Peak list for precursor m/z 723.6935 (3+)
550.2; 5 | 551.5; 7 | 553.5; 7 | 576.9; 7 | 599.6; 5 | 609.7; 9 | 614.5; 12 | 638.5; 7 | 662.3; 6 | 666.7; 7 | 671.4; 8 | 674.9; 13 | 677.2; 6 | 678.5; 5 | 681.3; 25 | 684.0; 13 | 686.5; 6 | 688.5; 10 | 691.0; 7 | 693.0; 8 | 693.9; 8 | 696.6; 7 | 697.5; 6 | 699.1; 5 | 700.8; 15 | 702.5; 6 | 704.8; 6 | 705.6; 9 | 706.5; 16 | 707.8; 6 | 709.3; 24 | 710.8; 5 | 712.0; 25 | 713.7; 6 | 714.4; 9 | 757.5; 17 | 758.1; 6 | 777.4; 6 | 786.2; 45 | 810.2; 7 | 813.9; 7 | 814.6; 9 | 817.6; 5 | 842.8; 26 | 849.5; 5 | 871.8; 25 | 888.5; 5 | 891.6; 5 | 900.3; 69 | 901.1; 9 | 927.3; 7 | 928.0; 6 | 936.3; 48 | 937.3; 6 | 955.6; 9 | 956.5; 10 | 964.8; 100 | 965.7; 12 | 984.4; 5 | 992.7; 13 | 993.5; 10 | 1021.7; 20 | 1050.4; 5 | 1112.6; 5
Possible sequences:
- [Carbamidomethyl]-AGIEDIETLENLSLDQHSK: 0.30
- AGIED[Carbamidomethyl]IETLENLSLDQHSK: 0.10
- AGIE[Carbamidomethyl]DIETLENLSLDQHSK: 0.10
- AGIEDIETLENLSLDQH[Carbamidomethyl]SK: 0.10
The fragments leave the site open.
Neutral mass: 2168.059 Da
Peak annotations (top candidate): b16(2+) = 900.3, y16(2+) = 936.3, y15(2+) = 871.8, y18(3+) = 681.3, y6-H2O = 709.3, y13(2+) = 757.5, y12-H2O(2+) = 684.0, y17(2+) = 992.7, y5 = 614.5, y12(2+) = 693.0, y14(2+) = 813.9

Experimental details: In terms of species, the sample is from Mus musculus. Experimental condition: strain: Neuro2A; material: cells; extract: FLAG immunoprecipitate. The digesting enzyme was trypsin. Tandem mass spectra were obtained on LTQ Orbitrap. Fragment masses are of low resolution, good to about 0.5 m/z.